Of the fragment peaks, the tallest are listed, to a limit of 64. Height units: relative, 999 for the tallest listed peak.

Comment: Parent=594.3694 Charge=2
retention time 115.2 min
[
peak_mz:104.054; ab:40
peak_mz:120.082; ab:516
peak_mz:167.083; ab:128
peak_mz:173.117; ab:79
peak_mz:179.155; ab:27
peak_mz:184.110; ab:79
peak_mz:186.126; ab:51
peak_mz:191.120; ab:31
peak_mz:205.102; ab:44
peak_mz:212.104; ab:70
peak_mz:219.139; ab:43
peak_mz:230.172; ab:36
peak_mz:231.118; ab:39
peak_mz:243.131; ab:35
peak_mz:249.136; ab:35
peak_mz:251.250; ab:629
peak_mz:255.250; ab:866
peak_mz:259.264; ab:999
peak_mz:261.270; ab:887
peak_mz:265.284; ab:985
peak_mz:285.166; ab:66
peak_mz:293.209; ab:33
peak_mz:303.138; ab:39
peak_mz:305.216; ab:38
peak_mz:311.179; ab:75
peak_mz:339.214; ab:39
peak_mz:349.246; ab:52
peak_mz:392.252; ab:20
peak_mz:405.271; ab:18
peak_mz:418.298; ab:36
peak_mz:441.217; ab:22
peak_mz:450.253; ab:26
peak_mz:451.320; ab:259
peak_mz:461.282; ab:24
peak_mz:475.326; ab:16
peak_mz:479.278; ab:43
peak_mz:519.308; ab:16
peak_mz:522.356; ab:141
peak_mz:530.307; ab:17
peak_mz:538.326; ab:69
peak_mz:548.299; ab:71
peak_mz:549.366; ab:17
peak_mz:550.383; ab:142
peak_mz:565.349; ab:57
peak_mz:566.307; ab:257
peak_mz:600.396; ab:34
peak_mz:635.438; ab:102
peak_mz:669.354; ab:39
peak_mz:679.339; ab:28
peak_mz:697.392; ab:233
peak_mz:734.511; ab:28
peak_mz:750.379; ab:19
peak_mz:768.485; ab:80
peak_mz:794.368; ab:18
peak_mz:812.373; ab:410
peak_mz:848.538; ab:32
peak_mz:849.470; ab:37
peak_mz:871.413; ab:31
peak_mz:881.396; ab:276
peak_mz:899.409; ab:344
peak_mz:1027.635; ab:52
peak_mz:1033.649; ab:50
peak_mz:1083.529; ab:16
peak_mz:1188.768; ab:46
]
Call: (ac)-TVPNVLAK(tmtpro) - strong
Chemical formula: C48[13C]7H95N11[15N]2O15 | Calculated monoisotopic mass: 1186.7246 Da | Share of listed intensity explained: 8% | Backbone bonds with an ion: 6 of 7 | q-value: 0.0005 | Taxon: Cricetulus griseus | Precursor neutral mass: 1186.724 Da | Order not shown by the fragments: T1-V2
Fragment ions:
[
peak_mz:104.054; ab:40; label:unknown
peak_mz:120.082; ab:516; label:unknown
peak_mz:167.083; ab:128; label:unknown
peak_mz:173.117; ab:79; label:unknown
peak_mz:179.155; ab:27; label:unknown
peak_mz:184.110; ab:79; label:unknown
peak_mz:186.126; ab:51; label:unknown
peak_mz:191.120; ab:31; label:unknown
peak_mz:205.102; ab:44; label:unknown
peak_mz:212.104; ab:70; label:unknown
peak_mz:219.139; ab:43; label:unknown
peak_mz:230.172; ab:36; label:unknown
peak_mz:231.118; ab:39; label:unknown
peak_mz:243.131; ab:35; label:b2
peak_mz:249.136; ab:35; label:unknown
peak_mz:251.250; ab:629; label:unknown
peak_mz:255.250; ab:866; label:unknown
peak_mz:259.264; ab:999; label:unknown
peak_mz:261.270; ab:887; label:unknown
peak_mz:265.284; ab:985; label:unknown
peak_mz:285.166; ab:66; label:unknown
peak_mz:293.209; ab:33; label:unknown
peak_mz:303.138; ab:39; label:unknown
peak_mz:305.216; ab:38; label:tag ion
peak_mz:311.179; ab:75; label:unknown
peak_mz:339.214; ab:39; label:unknown
peak_mz:349.246; ab:52; label:unknown
peak_mz:392.252; ab:20; label:unknown
peak_mz:405.271; ab:18; label:unknown
peak_mz:418.298; ab:36; label:unknown
peak_mz:441.217; ab:22; label:unknown
peak_mz:450.253; ab:26; label:unknown
peak_mz:451.320; ab:259; label:y1
peak_mz:461.282; ab:24; label:unknown
peak_mz:475.326; ab:16; label:unknown
peak_mz:479.278; ab:43; label:unknown
peak_mz:519.308; ab:16; label:unknown
peak_mz:522.356; ab:141; label:y2
peak_mz:530.307; ab:17; label:unknown
peak_mz:538.326; ab:69; label:unknown
peak_mz:548.299; ab:71; label:unknown
peak_mz:549.366; ab:17; label:unknown
peak_mz:550.383; ab:142; label:unknown
peak_mz:565.349; ab:57; label:unknown
peak_mz:566.307; ab:257; label:unknown
peak_mz:600.396; ab:34; label:unknown
peak_mz:635.438; ab:102; label:y3
peak_mz:669.354; ab:39; label:unknown
peak_mz:679.339; ab:28; label:unknown
peak_mz:697.392; ab:233; label:unknown
peak_mz:734.511; ab:28; label:y4
peak_mz:750.379; ab:19; label:unknown
peak_mz:768.485; ab:80; label:unknown
peak_mz:794.368; ab:18; label:unknown
peak_mz:812.373; ab:410; label:unknown
peak_mz:848.538; ab:32; label:y5
peak_mz:849.470; ab:37; label:unknown
peak_mz:871.413; ab:31; label:unknown
peak_mz:881.396; ab:276; label:unknown
peak_mz:899.409; ab:344; label:unknown
peak_mz:1027.635; ab:52; label:y7-NH3
peak_mz:1033.649; ab:50; label:unknown
peak_mz:1083.529; ab:16; label:unknown
peak_mz:1188.768; ab:46; label:unknown
]
Apparently also in the isolation window: (tmtpro)-SSSMDSLAFVK(tmtpro), charge 3, m/z 594.00; its peaks: b2 479.28, y2 550.38, b3 566.31, b5 812.37, b6 899.41, b8 1083.53

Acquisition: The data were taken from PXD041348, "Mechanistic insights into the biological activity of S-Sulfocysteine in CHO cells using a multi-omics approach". Species sampled: Cricetulus griseus. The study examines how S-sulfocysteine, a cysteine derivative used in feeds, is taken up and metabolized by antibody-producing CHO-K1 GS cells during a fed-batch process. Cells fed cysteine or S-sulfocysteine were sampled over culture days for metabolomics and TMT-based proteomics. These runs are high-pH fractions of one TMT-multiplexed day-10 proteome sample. Sample conditions: run type: fraction series; strain: CHO-K1 GS; material: cells; extract: tryptic peptides, high pH reversed-phase fraction; fraction: fraction 3. Digestion of the proteins employed trypsin. Instrument: timsTOF Pro.